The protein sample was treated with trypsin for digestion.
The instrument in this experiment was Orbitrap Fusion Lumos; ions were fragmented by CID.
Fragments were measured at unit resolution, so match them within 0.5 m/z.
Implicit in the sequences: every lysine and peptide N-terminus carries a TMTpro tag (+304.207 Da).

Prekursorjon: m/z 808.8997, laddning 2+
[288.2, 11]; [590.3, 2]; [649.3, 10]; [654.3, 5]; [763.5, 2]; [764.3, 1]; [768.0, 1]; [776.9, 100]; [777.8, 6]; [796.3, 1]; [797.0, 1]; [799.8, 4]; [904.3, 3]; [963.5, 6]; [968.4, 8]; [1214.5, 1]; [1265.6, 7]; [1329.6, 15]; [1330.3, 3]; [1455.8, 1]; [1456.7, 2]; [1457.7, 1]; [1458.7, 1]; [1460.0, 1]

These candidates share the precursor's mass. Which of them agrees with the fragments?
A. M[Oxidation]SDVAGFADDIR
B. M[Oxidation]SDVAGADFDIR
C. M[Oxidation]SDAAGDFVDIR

Answer: C
Matched b and y ions per candidate: 5 for A, 5 for B and 9 for C.

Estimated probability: 99%
Matched peaks:
- 1329.6: b10
- 288.2: y2
- 649.3: y5
- 968.4: b7
- 963.5: y9
- 654.3: b3
- 799.8: parent-H2O++
- 1214.5: b9